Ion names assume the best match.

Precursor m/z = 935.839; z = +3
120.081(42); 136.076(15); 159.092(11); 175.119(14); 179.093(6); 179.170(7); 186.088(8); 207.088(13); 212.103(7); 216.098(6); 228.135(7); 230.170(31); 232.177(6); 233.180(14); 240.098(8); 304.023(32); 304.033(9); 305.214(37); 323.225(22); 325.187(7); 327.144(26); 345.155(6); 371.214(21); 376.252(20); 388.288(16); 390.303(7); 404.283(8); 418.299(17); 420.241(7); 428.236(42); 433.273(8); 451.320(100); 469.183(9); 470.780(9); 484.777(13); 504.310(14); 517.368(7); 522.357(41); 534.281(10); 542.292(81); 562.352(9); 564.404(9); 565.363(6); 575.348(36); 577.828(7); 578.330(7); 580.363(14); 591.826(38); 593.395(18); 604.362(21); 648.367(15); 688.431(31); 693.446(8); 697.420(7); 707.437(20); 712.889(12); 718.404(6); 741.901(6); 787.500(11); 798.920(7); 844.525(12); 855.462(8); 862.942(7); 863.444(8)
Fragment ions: imm(F) 120.081 | whole tag 305.214 | b4^2+ 371.214 | a1 390.303 | b1 418.299 | b5^2+ 428.236 | y1 451.320 | b6^2+ 484.777 | y2 522.357 | y3 593.395 | b3 604.362 | y4 707.437 | b5 855.462 | b13^2+ 862.942 | b13^2+ isotope 863.444
Proposed peptide: (+304.21)-LGEHNINVLEGDEQFVNAAK(+304.21)
Estimated confidence: 99%
Modified residues: a TMTpro tag on the N-terminus and a TMTpro tag on K20 | Bond coverage: 10 of 19 | Stretches of unproven order: G2-E3, N7-E13, Q14-V16

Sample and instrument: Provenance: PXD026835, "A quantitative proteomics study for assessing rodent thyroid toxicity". Material from Rattus norvegicus was analysed. Sample details: strain: Wistar (RjHan:WI), male; material: liver; fraction: 2. The digestion used trypsin. Measured on Q Exactive HF (HCD).